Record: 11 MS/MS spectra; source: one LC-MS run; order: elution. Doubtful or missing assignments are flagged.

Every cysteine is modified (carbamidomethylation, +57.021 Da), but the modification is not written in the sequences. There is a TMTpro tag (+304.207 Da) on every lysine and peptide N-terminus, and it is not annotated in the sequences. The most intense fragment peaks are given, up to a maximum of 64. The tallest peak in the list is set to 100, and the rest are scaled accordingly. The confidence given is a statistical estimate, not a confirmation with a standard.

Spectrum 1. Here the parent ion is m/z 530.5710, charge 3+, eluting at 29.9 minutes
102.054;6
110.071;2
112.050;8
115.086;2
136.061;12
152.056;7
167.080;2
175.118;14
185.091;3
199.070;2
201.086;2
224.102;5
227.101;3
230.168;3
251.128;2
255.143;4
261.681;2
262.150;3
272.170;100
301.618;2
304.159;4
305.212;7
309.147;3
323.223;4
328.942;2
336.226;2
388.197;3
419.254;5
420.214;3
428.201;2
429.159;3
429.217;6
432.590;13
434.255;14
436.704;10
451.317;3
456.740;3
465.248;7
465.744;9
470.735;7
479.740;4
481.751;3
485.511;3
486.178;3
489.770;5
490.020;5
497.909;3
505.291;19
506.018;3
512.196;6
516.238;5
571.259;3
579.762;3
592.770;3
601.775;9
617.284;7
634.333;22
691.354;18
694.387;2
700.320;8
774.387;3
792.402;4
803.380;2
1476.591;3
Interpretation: EAEGTT[+79.9663]TEDPR (95%)
Modified residues: phosphorylation on T6 | Elemental formula: C55[13C]7H102N15[15N]2O29P | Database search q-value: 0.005 | Order taken from the database: E8-D9
Fragment annotation:
102.054;6 immonium E
110.071;2 n/a
112.050;8 n/a
115.086;2 n/a
136.061;12 n/a
152.056;7 n/a
167.080;2 n/a
175.118;14 y1
185.091;3 n/a
199.070;2 n/a
201.086;2 int(AE)
224.102;5 n/a
227.101;3 n/a
230.168;3 n/a
251.128;2 n/a
255.143;4 y2-NH3
261.681;2 n/a
262.150;3 n/a
272.170;100 y2
301.618;2 n/a
304.159;4 n/a
305.212;7 cleaved tag
309.147;3 y5++
323.223;4 n/a
328.942;2 n/a
336.226;2 n/a
388.197;3 n/a
419.254;5 n/a
420.214;3 n/a
428.201;2 n/a
429.159;3 n/a
429.217;6 n/a
432.590;13 n/a
434.255;14 b1
436.704;10 n/a
451.317;3 n/a
456.740;3 n/a
465.248;7 n/a
465.744;9 n/a
470.735;7 n/a
479.740;4 n/a
481.751;3 n/a
485.511;3 n/a
486.178;3 n/a
489.770;5 n/a
490.020;5 n/a
497.909;3 parent-H3PO4+++
505.291;19 b2
506.018;3 n/a
512.196;6 n/a
516.238;5 y4
571.259;3 n/a
579.762;3 n/a
592.770;3 n/a
601.775;9 n/a
617.284;7 y5
634.333;22 b3
691.354;18 b4
694.387;2 n/a
700.320;8 y6-H3PO4
774.387;3 b5-H2O
792.402;4 b5
803.380;2 n/a
1476.591;3 n/a

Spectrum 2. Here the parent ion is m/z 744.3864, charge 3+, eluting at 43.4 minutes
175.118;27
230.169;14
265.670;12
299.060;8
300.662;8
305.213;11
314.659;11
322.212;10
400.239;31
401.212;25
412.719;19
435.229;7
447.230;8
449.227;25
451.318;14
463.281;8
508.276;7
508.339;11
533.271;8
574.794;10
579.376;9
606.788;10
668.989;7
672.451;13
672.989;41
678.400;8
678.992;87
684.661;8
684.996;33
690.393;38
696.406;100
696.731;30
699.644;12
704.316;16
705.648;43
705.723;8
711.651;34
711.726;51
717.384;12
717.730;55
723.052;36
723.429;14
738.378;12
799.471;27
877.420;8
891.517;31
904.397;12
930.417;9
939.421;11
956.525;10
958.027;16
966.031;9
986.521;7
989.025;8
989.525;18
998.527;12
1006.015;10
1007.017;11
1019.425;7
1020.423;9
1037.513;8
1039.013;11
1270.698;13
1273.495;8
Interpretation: SAPRT[+79.9663]PAM[+15.9949]QPAGSAGK (95%)
Modified residues: phosphorylation on T5 and oxidation on M8 | Elemental formula: C79[13C]14H158N23[15N]4O31PS | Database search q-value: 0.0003 | Order taken from the database: S1-A2, P3-T5, P6-A7, P10-A11, G12-S13
Fragment annotation:
175.118;27 n/a
230.169;14 n/a
265.670;12 n/a
299.060;8 n/a
300.662;8 n/a
305.213;11 cleaved tag
314.659;11 n/a
322.212;10 n/a
400.239;31 b5-H3PO4++
401.212;25 n/a
412.719;19 n/a
435.229;7 n/a
447.230;8 n/a
449.227;25 b5++
451.318;14 y1
463.281;8 b2
508.276;7 n/a
508.339;11 y2
533.271;8 b7++
574.794;10 n/a
579.376;9 y3
606.788;10 b8++
668.989;7 n/a
672.451;13 n/a
672.989;41 n/a
678.400;8 n/a
678.992;87 n/a
684.661;8 n/a
684.996;33 n/a
690.393;38 n/a
696.406;100 n/a
696.731;30 n/a
699.644;12 n/a
704.316;16 n/a
705.648;43 n/a
705.723;8 n/a
711.651;34 n/a
711.726;51 parent-H3PO4+++
717.384;12 n/a
717.730;55 n/a
723.052;36 parent-CH4SO+++
723.429;14 y5
738.378;12 parent-H2O+++
799.471;27 b5-H3PO4
877.420;8 n/a
891.517;31 y7
904.397;12 n/a
930.417;9 n/a
939.421;11 n/a
956.525;10 n/a
958.027;16 n/a
966.031;9 n/a
986.521;7 n/a
989.025;8 n/a
989.525;18 n/a
998.527;12 n/a
1006.015;10 n/a
1007.017;11 n/a
1019.425;7 n/a
1020.423;9 n/a
1037.513;8 n/a
1039.013;11 n/a
1270.698;13 y11-CH4SO
1273.495;8 n/a

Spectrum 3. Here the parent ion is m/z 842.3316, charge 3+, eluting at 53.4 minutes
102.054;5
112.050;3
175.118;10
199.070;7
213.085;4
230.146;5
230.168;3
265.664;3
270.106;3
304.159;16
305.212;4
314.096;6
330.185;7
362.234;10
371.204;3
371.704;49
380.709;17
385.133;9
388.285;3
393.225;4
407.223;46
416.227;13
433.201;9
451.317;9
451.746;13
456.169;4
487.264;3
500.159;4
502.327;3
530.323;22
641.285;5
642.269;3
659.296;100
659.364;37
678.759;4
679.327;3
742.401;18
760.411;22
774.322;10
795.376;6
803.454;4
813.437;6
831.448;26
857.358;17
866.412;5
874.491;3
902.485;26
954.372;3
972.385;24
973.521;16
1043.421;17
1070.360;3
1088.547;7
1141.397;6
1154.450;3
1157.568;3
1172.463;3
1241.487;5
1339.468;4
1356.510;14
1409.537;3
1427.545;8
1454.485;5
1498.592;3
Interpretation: GPAETAAADS[+79.9663]EADT[+79.9663]DPEEER (99%)
Modified residues: phosphorylation on S10 and phosphorylation on T14 | Elemental formula: C89[13C]7H152N24[15N]2O49P2 | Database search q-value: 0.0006 | Order taken from the database: P2-A3, S10-E11, D13-T14, P16-E17
Fragment annotation:
102.054;5 immonium E
112.050;3 n/a
175.118;10 y1
199.070;7 n/a
213.085;4 int(DP)
230.146;5 n/a
230.168;3 n/a
265.664;3 n/a
270.106;3 n/a
304.159;16 y2
305.212;4 cleaved tag
314.096;6 n/a
330.185;7 n/a
362.234;10 b1
371.204;3 n/a
371.704;49 n/a
380.709;17 n/a
385.133;9 n/a
388.285;3 n/a
393.225;4 n/a
407.223;46 n/a
416.227;13 n/a
433.201;9 y3
451.317;9 n/a
451.746;13 n/a
456.169;4 n/a
487.264;3 n/a
500.159;4 n/a
502.327;3 a3
530.323;22 b3
641.285;5 y5-H2O
642.269;3 y5-NH3
659.296;100 y5
659.364;37 b4
678.759;4 n/a
679.327;3 n/a
742.401;18 b5-H2O
760.411;22 b5
774.322;10 y6
795.376;6 n/a
803.454;4 a6
813.437;6 b6-H2O
831.448;26 b6
857.358;17 y7-H3PO4
866.412;5 n/a
874.491;3 a7
902.485;26 b7
954.372;3 n/a
972.385;24 y8-H3PO4
973.521;16 b8
1043.421;17 y9-H3PO4
1070.360;3 y8
1088.547;7 b9
1141.397;6 y9
1154.450;3 n/a
1157.568;3 b10-H3PO4
1172.463;3 y10-H3PO4
1241.487;5 n/a
1339.468;4 y11-H3PO4
1356.510;14 n/a
1409.537;3 n/a
1427.545;8 n/a
1454.485;5 y12-H3PO4
1498.592;3 n/a

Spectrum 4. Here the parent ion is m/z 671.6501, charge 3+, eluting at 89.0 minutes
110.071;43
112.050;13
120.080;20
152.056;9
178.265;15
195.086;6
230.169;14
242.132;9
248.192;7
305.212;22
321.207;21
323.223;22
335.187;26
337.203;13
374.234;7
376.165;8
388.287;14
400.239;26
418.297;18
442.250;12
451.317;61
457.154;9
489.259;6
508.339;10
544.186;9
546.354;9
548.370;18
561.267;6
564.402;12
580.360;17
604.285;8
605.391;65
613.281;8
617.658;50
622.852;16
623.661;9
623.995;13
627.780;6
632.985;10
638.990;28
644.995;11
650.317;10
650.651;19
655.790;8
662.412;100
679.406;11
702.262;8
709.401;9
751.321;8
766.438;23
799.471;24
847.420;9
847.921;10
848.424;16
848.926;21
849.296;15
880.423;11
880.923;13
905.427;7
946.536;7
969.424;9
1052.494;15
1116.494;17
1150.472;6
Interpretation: S[+79.9663]DDM[+15.9949]FAFHGPGK (98%)
Modified residues: phosphorylation on S1 and oxidation on M4 | Elemental formula: C74[13C]14H132N17[15N]4O28PS | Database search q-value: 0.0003 | Order taken from the database: S1-D3, F5-A6
Fragment annotation:
110.071;43 immonium H
112.050;13 n/a
120.080;20 immonium F
152.056;9 n/a
178.265;15 n/a
195.086;6 int(HG)
230.169;14 n/a
242.132;9 n/a
248.192;7 n/a
305.212;22 cleaved tag
321.207;21 n/a
323.223;22 n/a
335.187;26 n/a
337.203;13 n/a
374.234;7 n/a
376.165;8 n/a
388.287;14 n/a
400.239;26 y5++
418.297;18 n/a
442.250;12 n/a
451.317;61 y1
457.154;9 n/a
489.259;6 b2-H3PO4
508.339;10 y2
544.186;9 n/a
546.354;9 n/a
548.370;18 n/a
561.267;6 n/a
564.402;12 n/a
580.360;17 n/a
604.285;8 b3-H3PO4
605.391;65 y3
613.281;8 n/a
617.658;50 n/a
622.852;16 n/a
623.661;9 n/a
623.995;13 n/a
627.780;6 n/a
632.985;10 n/a
638.990;28 parent-H3PO4+++
644.995;11 n/a
650.317;10 parent-CH4SO+++
650.651;19 parent-CH4SO+++ isotope
655.790;8 b9-H3PO4++
662.412;100 y4
679.406;11 n/a
702.262;8 b3
709.401;9 n/a
751.321;8 b4-H3PO4
766.438;23 n/a
799.471;24 y5
847.420;9 n/a
847.921;10 n/a
848.424;16 n/a
848.926;21 n/a
849.296;15 b4
880.423;11 n/a
880.923;13 n/a
905.427;7 n/a
946.536;7 y6
969.424;9 b6-H3PO4
1052.494;15 n/a
1116.494;17 b7-H3PO4
1150.472;6 b7-CH4SO

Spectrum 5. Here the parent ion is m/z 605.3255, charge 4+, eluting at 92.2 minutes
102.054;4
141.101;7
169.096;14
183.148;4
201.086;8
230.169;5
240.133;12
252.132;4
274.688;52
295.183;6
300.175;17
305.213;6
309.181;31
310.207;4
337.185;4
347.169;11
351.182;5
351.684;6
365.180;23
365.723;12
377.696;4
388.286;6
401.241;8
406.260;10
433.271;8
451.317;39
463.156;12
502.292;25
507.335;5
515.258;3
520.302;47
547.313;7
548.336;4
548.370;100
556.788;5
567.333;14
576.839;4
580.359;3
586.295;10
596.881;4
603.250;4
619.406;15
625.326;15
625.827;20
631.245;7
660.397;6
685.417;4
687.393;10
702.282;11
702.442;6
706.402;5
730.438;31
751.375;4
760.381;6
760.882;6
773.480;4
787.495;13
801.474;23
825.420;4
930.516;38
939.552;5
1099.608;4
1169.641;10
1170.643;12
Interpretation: GASPLAEPAAPPST[+79.9663]PAAPK (70%) or GASPLAEPAAPPS[+79.9663]TPAAPK (30%)
Same sequence; the site is what is uncertain.
Fragment annotation under the best match:
102.054;4 immonium E
141.101;7 int(PA-CO)
169.096;14 int(PA)
183.148;4 n/a
201.086;8 int(AE)
230.169;5 n/a
240.133;12 int(PAA)
252.132;4 n/a
274.688;52 y2++
295.183;6 n/a
300.175;17 n/a
305.213;6 cleaved tag
309.181;31 n/a
310.207;4 y3++
337.185;4 int(PAAP)
347.169;11 n/a
351.182;5 n/a
351.684;6 n/a
365.180;23 n/a
365.723;12 n/a
377.696;4 n/a
388.286;6 n/a
401.241;8 n/a
406.260;10 n/a
433.271;8 b2
451.317;39 y1
463.156;12 int(PPST[+79.9663])
502.292;25 b3-H2O
507.335;5 n/a
515.258;3 n/a
520.302;47 b3
547.313;7 n/a
548.336;4 n/a
548.370;100 y2
556.788;5 n/a
567.333;14 n/a
576.839;4 n/a
580.359;3 n/a
586.295;10 n/a
596.881;4 n/a
603.250;4 n/a
619.406;15 y3
625.326;15 y9++
625.827;20 y9++ isotope
631.245;7 int(PPST[+79.9663]PA)
660.397;6 n/a
685.417;4 n/a
687.393;10 n/a
702.282;11 n/a
702.442;6 a5
706.402;5 n/a
730.438;31 b5
751.375;4 n/a
760.381;6 n/a
760.882;6 n/a
773.480;4 a6
787.495;13 y5
801.474;23 b6
825.420;4 n/a
930.516;38 b7
939.552;5 n/a
1099.608;4 n/a
1169.641;10 b10
1170.643;12 b10 isotope

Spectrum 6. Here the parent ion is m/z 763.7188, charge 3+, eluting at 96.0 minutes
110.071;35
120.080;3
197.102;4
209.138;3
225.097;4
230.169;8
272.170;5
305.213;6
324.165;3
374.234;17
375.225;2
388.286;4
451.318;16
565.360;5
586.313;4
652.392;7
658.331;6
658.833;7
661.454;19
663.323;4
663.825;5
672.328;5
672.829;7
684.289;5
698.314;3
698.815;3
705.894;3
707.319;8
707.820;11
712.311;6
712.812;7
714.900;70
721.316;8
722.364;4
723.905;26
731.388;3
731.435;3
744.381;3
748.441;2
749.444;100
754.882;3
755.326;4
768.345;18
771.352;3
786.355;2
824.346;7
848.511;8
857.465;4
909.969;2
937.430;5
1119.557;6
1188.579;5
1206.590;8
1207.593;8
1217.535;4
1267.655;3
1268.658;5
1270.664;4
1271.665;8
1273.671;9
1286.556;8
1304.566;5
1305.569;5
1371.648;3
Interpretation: S[+79.9663]PDASIFDSHVPSNK (99%)
Modified residues: phosphorylation on S1 | Elemental formula: C85[13C]14H156N21[15N]4O34P | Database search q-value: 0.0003 | Order taken from the database: S1-D3, S5-D8
Fragment annotation:
110.071;35 immonium H
120.080;3 immonium F
197.102;4 int(SH-CO)
209.138;3 n/a
225.097;4 int(SH)
230.169;8 n/a
272.170;5 n/a
305.213;6 cleaved tag
324.165;3 int(SHV)
374.234;17 n/a
375.225;2 y4++
388.286;4 n/a
451.318;16 y1
565.360;5 y2
586.313;4 b3-H3PO4
652.392;7 y3
658.331;6 n/a
658.833;7 n/a
661.454;19 n/a
663.323;4 n/a
663.825;5 n/a
672.328;5 b10-H3PO4++
672.829;7 b10-H3PO4++ isotope
684.289;5 b3
698.314;3 n/a
698.815;3 n/a
705.894;3 n/a
707.319;8 n/a
707.820;11 n/a
712.311;6 b10-H2O++
712.812;7 b10-H2O++ isotope
714.900;70 n/a
721.316;8 b10++
722.364;4 n/a
723.905;26 n/a
731.388;3 n/a
731.435;3 y4-H2O
744.381;3 b5-H3PO4
748.441;2 n/a
749.444;100 y4
754.882;3 n/a
755.326;4 b4
768.345;18 n/a
771.352;3 n/a
786.355;2 n/a
824.346;7 b5-H2O
848.511;8 y5
857.465;4 b6-H3PO4
909.969;2 n/a
937.430;5 b6-H2O
1119.557;6 b8-H3PO4
1188.579;5 n/a
1206.590;8 b9-H3PO4
1207.593;8 b9-H3PO4 isotope
1217.535;4 b8
1267.655;3 n/a
1268.658;5 n/a
1270.664;4 n/a
1271.665;8 n/a
1273.671;9 n/a
1286.556;8 b9-H2O
1304.566;5 b9
1305.569;5 b9 isotope
1371.648;3 n/a

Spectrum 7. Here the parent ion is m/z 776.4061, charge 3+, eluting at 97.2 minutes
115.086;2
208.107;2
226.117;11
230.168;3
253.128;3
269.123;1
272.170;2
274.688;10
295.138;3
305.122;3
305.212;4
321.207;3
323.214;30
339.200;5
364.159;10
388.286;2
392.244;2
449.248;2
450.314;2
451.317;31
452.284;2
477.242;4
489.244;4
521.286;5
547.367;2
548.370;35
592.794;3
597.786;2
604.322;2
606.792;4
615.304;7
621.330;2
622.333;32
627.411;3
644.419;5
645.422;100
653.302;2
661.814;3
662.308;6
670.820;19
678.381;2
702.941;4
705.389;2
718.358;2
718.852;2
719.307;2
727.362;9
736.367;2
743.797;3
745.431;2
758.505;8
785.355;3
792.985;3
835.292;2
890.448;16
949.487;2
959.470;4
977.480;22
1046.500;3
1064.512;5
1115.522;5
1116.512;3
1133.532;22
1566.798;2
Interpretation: SETPGNSSS[+79.9663]PQLLPPK (95%)
Modified residues: phosphorylation on S9 | Elemental formula: C86[13C]14H166N21[15N]4O35P | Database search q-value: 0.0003 | Order taken from the database: P4-N6, S9-L12
Fragment annotation:
115.086;2 n/a
208.107;2 n/a
226.117;11 int(PQ)
230.168;3 n/a
253.128;3 n/a
269.123;1 int(PGN)
272.170;2 n/a
274.688;10 y2++
295.138;3 n/a
305.122;3 n/a
305.212;4 cleaved tag
321.207;3 n/a
323.214;30 y3++
339.200;5 int(PQL)
364.159;10 n/a
388.286;2 n/a
392.244;2 b1
449.248;2 n/a
450.314;2 n/a
451.317;31 y1
452.284;2 int(PQLL)
477.242;4 n/a
489.244;4 n/a
521.286;5 b2
547.367;2 n/a
548.370;35 y2
592.794;3 n/a
597.786;2 n/a
604.322;2 b3-H2O
606.792;4 n/a
615.304;7 n/a
621.330;2 n/a
622.333;32 b3
627.411;3 y3-H2O
644.419;5 n/a
645.422;100 y3
653.302;2 n/a
661.814;3 n/a
662.308;6 n/a
670.820;19 n/a
678.381;2 n/a
702.941;4 n/a
705.389;2 n/a
718.358;2 n/a
718.852;2 n/a
719.307;2 n/a
727.362;9 n/a
736.367;2 n/a
743.797;3 n/a
745.431;2 n/a
758.505;8 y4
785.355;3 n/a
792.985;3 n/a
835.292;2 n/a
890.448;16 b6
949.487;2 a7
959.470;4 b7-H2O
977.480;22 b7
1046.500;3 b8-H2O
1064.512;5 b8
1115.522;5 n/a
1116.512;3 n/a
1133.532;22 b9-H3PO4
1566.798;2 n/a

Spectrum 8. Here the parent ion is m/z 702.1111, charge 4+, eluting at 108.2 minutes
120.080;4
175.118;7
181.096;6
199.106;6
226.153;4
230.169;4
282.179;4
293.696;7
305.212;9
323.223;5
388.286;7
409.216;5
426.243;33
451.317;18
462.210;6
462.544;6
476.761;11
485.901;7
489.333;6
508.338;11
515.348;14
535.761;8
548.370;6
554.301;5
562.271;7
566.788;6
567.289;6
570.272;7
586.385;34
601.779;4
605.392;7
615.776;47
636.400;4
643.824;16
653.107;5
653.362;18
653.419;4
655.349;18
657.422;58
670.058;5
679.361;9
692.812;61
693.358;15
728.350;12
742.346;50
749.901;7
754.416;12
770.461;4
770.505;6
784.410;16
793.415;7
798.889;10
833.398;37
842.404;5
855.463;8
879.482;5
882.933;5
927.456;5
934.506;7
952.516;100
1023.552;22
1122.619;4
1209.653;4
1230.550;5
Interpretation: RLS[+79.9663]EEACPGVLSVAPTVTQPPGR (90%)
Modified residues: phosphorylation on S3 | Elemental formula: C111[13C]7H199N32[15N]2O40PS | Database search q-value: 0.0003 | Order taken from the database: R1-A6, P8-G9, P20-G22
Fragment annotation:
120.080;4 n/a
175.118;7 y1
181.096;6 int(PT-H2O)
199.106;6 int(PT)
226.153;4 n/a
230.169;4 n/a
282.179;4 n/a
293.696;7 n/a
305.212;9 cleaved tag
323.223;5 n/a
388.286;7 n/a
409.216;5 y4-NH3
426.243;33 y4
451.317;18 n/a
462.210;6 n/a
462.544;6 n/a
476.761;11 y9++
485.901;7 n/a
489.333;6 n/a
508.338;11 n/a
515.348;14 n/a
535.761;8 b6++
548.370;6 n/a
554.301;5 y5
562.271;7 n/a
566.788;6 b7-H3PO4++
567.289;6 b7-H3PO4++ isotope
570.272;7 n/a
586.385;34 n/a
601.779;4 n/a
605.392;7 n/a
615.776;47 b7++
636.400;4 n/a
643.824;16 b9-H3PO4++
653.107;5 n/a
653.362;18 y13-NH3++
653.419;4 n/a
655.349;18 y6
657.422;58 n/a
670.058;5 n/a
679.361;9 n/a
692.812;61 b9++
693.358;15 b10-H3PO4++
728.350;12 n/a
742.346;50 b10++
749.901;7 b11-H3PO4++
754.416;12 y7
770.461;4 n/a
770.505;6 n/a
784.410;16 n/a
793.415;7 b12-H3PO4++
798.889;10 b11++
833.398;37 b12-H2O++
842.404;5 b12++
855.463;8 y8
879.482;5 n/a
882.933;5 b13-H2O++
927.456;5 b14++
934.506;7 y9-H2O
952.516;100 y9
1023.552;22 y10
1122.619;4 y11
1209.653;4 y12
1230.550;5 b7

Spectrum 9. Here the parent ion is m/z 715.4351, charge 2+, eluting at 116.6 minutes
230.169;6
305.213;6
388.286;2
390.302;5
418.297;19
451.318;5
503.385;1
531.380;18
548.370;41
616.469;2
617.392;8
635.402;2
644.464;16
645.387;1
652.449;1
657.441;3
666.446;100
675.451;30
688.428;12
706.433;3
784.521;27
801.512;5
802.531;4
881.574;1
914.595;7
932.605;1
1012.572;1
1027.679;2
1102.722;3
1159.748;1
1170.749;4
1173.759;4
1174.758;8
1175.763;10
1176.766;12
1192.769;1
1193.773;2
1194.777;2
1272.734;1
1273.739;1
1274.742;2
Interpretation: LLLAS[+79.9663]PK (85%)
Modified residues: phosphorylation on S5 | Elemental formula: C51[13C]14H115N10[15N]4O18P | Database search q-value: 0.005 | Order taken from the database: A4-S5
Fragment annotation:
230.169;6 n/a
305.213;6 cleaved tag
388.286;2 n/a
390.302;5 a1
418.297;19 b1
451.318;5 y1
503.385;1 a2
531.380;18 b2
548.370;41 y2
616.469;2 a3
617.392;8 y3-H3PO4
635.402;2 n/a
644.464;16 b3
645.387;1 n/a
652.449;1 n/a
657.441;3 n/a
666.446;100 parent-H3PO4++
675.451;30 n/a
688.428;12 y4-H3PO4
706.433;3 parent-H2O++
784.521;27 b5-H3PO4
801.512;5 y5-H3PO4
802.531;4 n/a
881.574;1 b6-H3PO4
914.595;7 y6-H3PO4
932.605;1 n/a
1012.572;1 y6
1027.679;2 n/a
1102.722;3 n/a
1159.748;1 n/a
1170.749;4 n/a
1173.759;4 n/a
1174.758;8 n/a
1175.763;10 n/a
1176.766;12 n/a
1192.769;1 n/a
1193.773;2 n/a
1194.777;2 n/a
1272.734;1 n/a
1273.739;1 n/a
1274.742;2 n/a

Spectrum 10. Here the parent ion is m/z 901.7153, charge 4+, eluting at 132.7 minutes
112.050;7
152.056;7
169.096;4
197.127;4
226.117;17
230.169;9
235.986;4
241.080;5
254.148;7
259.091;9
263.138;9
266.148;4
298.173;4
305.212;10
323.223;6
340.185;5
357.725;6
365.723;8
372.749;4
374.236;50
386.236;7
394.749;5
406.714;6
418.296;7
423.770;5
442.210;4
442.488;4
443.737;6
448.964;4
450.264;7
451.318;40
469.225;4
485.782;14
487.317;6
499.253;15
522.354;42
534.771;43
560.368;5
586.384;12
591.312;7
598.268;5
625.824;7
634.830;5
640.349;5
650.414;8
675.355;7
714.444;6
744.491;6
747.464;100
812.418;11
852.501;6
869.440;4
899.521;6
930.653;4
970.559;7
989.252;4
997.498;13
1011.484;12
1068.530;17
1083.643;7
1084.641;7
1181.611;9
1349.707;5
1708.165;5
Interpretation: LS[+79.9663]VQGQAISVVGSQSTM[+15.9949]SPLEEEVPQAK (90%)
Modified residues: phosphorylation on S2 and oxidation on M17 | Elemental formula: C139[13C]14H258N35[15N]4O55PS | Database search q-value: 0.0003 | Order taken from the database: S2-Q4, S9-E23
Fragment annotation:
112.050;7 n/a
152.056;7 n/a
169.096;4 n/a
197.127;4 int(VP)
226.117;17 int(PQ)
230.169;9 n/a
235.986;4 n/a
241.080;5 int(EE-H2O)
254.148;7 n/a
259.091;9 int(EE)
263.138;9 n/a
266.148;4 n/a
298.173;4 int(SPL)
305.212;10 cleaved tag
323.223;6 n/a
340.185;5 int(PLE)
357.725;6 n/a
365.723;8 y4-NH3++
372.749;4 n/a
374.236;50 y4++
386.236;7 n/a
394.749;5 n/a
406.714;6 n/a
418.296;7 b1
423.770;5 y5++
442.210;4 n/a
442.488;4 n/a
443.737;6 n/a
448.964;4 n/a
450.264;7 n/a
451.318;40 y1
469.225;4 int(PLEE)
485.782;14 n/a
487.317;6 b2-H3PO4
499.253;15 n/a
522.354;42 y2
534.771;43 n/a
560.368;5 n/a
586.384;12 b3-H3PO4
591.312;7 n/a
598.268;5 int(PLEEE)
625.824;7 n/a
634.830;5 n/a
640.349;5 n/a
650.414;8 y3
675.355;7 n/a
714.444;6 b4-H3PO4
744.491;6 n/a
747.464;100 y4
812.418;11 b4
852.501;6 n/a
869.440;4 b5
899.521;6 b6-H3PO4
930.653;4 n/a
970.559;7 b7-H3PO4
989.252;4 n/a
997.498;13 b6
1011.484;12 n/a
1068.530;17 b7
1083.643;7 b8-H3PO4
1084.641;7 b8-H3PO4 isotope
1181.611;9 b8
1349.707;5 b10-H2O
1708.165;5 n/a

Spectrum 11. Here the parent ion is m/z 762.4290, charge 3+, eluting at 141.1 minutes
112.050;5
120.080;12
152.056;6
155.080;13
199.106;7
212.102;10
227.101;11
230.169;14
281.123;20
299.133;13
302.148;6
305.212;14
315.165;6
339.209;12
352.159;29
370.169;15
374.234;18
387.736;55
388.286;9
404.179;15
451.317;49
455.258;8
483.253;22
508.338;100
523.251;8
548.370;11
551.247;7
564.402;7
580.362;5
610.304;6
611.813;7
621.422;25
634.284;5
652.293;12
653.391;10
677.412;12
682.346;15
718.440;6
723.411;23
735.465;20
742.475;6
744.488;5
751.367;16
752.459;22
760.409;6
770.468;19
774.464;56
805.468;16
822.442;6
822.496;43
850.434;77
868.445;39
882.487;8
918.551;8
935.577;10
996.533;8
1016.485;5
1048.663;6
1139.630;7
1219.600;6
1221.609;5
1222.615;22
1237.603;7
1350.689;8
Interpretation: S[+79.9663]PISVPGGSALISNLGK (98%)
Modified residues: phosphorylation on S1 | Elemental formula: C86[13C]14H172N21[15N]4O32P | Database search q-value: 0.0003 | Order taken from the database: S1-I3, S4-V5, P6-A10
Fragment annotation:
112.050;5 n/a
120.080;12 n/a
152.056;6 n/a
155.080;13 int(PG)
199.106;7 n/a
212.102;10 int(PGG)
227.101;11 n/a
230.169;14 n/a
281.123;20 n/a
299.133;13 int(PGGS)
302.148;6 n/a
305.212;14 cleaved tag
315.165;6 int(ISN)
339.209;12 n/a
352.159;29 n/a
370.169;15 int(PGGSA)
374.234;18 n/a
387.736;55 n/a
388.286;9 n/a
404.179;15 n/a
451.317;49 y1
455.258;8 n/a
483.253;22 int(PGGSAL)
508.338;100 y2
523.251;8 n/a
548.370;11 n/a
551.247;7 b2-H2O
564.402;7 n/a
580.362;5 n/a
610.304;6 n/a
611.813;7 n/a
621.422;25 y3
634.284;5 n/a
652.293;12 n/a
653.391;10 n/a
677.412;12 n/a
682.346;15 b3
718.440;6 y4-NH3
723.411;23 n/a
735.465;20 y4
742.475;6 n/a
744.488;5 n/a
751.367;16 b4-H2O
752.459;22 n/a
760.409;6 n/a
770.468;19 b5-H3PO4
774.464;56 n/a
805.468;16 y5-NH3
822.442;6 n/a
822.496;43 y5
850.434;77 b5-H2O
868.445;39 b5
882.487;8 n/a
918.551;8 y6-NH3
935.577;10 y6
996.533;8 n/a
1016.485;5 n/a
1048.663;6 y7
1139.630;7 b10-H3PO4
1219.600;6 b10-H2O
1221.609;5 n/a
1222.615;22 n/a
1237.603;7 b10
1350.689;8 b11

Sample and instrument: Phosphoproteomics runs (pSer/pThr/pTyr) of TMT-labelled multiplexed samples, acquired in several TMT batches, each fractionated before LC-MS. TMT-labelled peptides enriched for phosphopeptides (pS/pT/pY), fractionated, analysed by LC-MS with a 180 min gradient. The sample: fraction: 1. The proteins underwent trypsin digestion. Method used for fragmentation: HCD.